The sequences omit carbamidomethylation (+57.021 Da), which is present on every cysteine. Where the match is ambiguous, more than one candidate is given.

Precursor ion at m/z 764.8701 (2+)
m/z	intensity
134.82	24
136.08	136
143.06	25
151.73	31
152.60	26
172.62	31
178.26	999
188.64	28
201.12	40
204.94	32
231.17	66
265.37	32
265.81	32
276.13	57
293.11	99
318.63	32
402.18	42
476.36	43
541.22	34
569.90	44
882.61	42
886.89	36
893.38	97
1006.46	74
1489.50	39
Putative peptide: FQLTDCQIYEVL
P(correct): 90%
Modifications: only the fixed ones
Formula: C69H105N15O22S
Calculated monoisotopic mass: 1527.7279 Da
Matched intensity: 22%
Bonds covered: 4 of 11
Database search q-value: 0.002
From protein: Dihydropyrimidinase-related protein 2 (DPYSL2, A0A096NCY3)
Position in protein: 279-290
Specificity: one end was not made by the enzyme
Fragment assignments: y2 = 231.17; b2 = 276.13; b7 = 893.38; b8 = 1006.46; internal CQI = 402.18; imm(Y) = 136.08

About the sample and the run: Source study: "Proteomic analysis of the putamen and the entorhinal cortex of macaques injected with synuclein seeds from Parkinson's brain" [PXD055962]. Recorded for this sample: organism: Papio (baboon). Cleavage enzyme: trypsin. Measured on Orbitrap Fusion Lumos (HCD).